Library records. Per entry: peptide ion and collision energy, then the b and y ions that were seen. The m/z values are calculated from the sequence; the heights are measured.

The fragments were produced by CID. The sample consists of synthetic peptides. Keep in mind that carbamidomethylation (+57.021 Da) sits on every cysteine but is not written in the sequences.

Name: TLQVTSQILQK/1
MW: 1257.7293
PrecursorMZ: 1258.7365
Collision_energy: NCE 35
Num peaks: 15
388.255 7 y3
442.266 16 b4
501.340 36 y4
543.314 27 b5
629.398 17 y5
630.346 15 b6
716.430 50 y6
758.404 40 b7
817.478 60 y7
871.488 100 b8
916.546 32 y8
984.572 41 b9
1044.605 27 y9
1112.631 23 b10
1157.689 4 y10

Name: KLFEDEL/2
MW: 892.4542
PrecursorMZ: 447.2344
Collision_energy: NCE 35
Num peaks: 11
132.102 13 y1
242.186 11 b2
261.145 3 y2
376.171 12 y3
381.687 22 b6^2+
389.255 17 b3
505.214 11 y4
518.297 22 b4
633.324 11 b5
652.282 15 y5
762.367 100 b6

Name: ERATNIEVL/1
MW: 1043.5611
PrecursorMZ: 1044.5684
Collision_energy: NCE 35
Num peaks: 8
357.188 2 b3
458.236 2 b4
572.279 7 b5
587.340 1 y5
685.363 12 b6
814.405 88 b7
913.474 44 b8
915.526 100 y8